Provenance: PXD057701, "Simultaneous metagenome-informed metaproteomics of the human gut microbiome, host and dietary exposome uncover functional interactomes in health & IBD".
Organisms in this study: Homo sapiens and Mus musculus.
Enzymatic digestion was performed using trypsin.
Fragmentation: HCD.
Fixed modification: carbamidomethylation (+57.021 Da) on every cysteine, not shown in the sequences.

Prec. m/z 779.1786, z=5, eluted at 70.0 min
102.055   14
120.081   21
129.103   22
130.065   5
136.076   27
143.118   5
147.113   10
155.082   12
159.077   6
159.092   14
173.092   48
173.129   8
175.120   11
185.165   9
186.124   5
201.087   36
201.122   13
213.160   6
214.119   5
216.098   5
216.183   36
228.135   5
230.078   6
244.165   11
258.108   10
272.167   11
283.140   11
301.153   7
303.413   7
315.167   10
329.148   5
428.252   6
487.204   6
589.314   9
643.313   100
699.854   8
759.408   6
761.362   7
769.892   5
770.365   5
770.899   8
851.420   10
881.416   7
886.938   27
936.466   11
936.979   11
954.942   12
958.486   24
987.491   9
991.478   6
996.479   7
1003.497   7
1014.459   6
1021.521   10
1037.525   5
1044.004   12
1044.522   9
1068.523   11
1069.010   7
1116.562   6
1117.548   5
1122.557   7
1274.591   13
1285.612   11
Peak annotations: 102.055 [immonium E] | 129.103 [y1-H2O] | 136.076 [immonium Y] | 147.113 [y1] | 159.092 [immonium W] | 173.092 [a2] | 201.087 [b2] | 228.135 [internal VAG] | 230.078 [internal GDG] | 244.165 [y2] | 258.108 [b3] | 315.167 [internal VNT] | 329.148 [internal GDGV] | 428.252 [internal GEKL] | 589.314 [y5] | 851.420 [y15 2+] | 886.938 [y16 2+] | 936.466 [y17 2+] | 1274.591 [y11]
Interpretation: AEGDGVYTLNDEKQWVNTVAGEKLPECEAVCGKPK (confidence 90%)
Mods: only the fixed ones
Mass error: +2.9 ppm
Share of listed intensity explained: 37%
Bond coverage: 9 of 34
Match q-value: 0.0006
Protein's organism: Mus musculus
Stretches of unproven order: A1-E2, D4-T18, G21-L24, P25-V30, C31-K33